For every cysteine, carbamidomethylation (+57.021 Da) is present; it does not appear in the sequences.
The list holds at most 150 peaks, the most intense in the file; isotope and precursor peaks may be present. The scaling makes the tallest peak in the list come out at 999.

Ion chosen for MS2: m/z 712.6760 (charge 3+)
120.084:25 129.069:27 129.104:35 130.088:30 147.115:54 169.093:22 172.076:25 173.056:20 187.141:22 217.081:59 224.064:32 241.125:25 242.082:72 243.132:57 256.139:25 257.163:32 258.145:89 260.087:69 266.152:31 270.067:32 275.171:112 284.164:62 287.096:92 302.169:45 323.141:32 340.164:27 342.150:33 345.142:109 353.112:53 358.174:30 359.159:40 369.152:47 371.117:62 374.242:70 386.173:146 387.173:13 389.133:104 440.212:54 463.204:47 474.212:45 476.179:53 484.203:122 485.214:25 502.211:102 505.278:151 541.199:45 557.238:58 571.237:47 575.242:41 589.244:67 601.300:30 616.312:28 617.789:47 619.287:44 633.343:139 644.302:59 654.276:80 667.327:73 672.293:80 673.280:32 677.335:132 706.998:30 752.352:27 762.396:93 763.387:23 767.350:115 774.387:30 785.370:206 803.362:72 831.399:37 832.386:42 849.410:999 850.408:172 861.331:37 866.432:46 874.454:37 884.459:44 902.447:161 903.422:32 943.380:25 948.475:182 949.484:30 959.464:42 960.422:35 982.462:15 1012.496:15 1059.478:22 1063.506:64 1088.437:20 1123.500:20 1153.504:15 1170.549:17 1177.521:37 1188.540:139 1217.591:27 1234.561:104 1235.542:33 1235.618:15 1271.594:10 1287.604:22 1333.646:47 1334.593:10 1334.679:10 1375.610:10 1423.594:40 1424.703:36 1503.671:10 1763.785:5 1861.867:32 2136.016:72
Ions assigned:
147.115: y1 +K
275.171: y2 +Q
374.242: y3 +V
505.278: y4 +M
633.343: y5 +Q
762.396: y6 +E
849.410: y7 +S
948.475: y8 +V
1063.506: y9 +D
1234.561: y11 +GN
617.789: y11++
1333.646: y12 +V
667.327: y12++
774.387: y14++ +TI
874.454: y16++ +LS
173.056: b2 +DG
260.087: b3 +S
389.133: b4 +E
502.211: b5 +L
589.244: b6 +S
803.362: b8 +TI
902.447: b9 +V
959.464: b10 +G
1188.540: b12 +ND
1287.604: b13 +V
1503.671: b15 +SE
1861.867: b18 +QMV
130.088: y1-NH3
257.163: y2-H2O
258.145: y2-NH3
616.312: y5-NH3
831.399: y7-H2O
832.386: y7-NH3
242.082: b3-H2O
371.117: b4-H2O
484.203: b5-H2O
571.237: b6-H2O
672.293: b7-H2O
785.370: b8-H2O
1170.549: b12-H2O
706.998: prec-NH3+++
2136.016: prec
217.081: int(SE)
243.132: int(EL)
287.096: int(GND)
302.169: int(LST)
345.142: int(SEQ)
476.179: int(SEQM)
850.408: y7 M+1
949.484: y8 M+1
Assignment: DGSELSTIVGNDVSEQMVQK [0.99]
Mods: none | Formula: C87H146N24O36S | Calculated mass: 2135.0052 Da | Mass error: +0.4 ppm | Backbone bonds with an ion: 17 of 19 | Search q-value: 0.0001 | Measured neutral mass: 2135.006 Da

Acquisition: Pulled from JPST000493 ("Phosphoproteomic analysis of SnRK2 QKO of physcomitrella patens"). The digestion used trypsin. Spectrometer: TripleTOF 5600.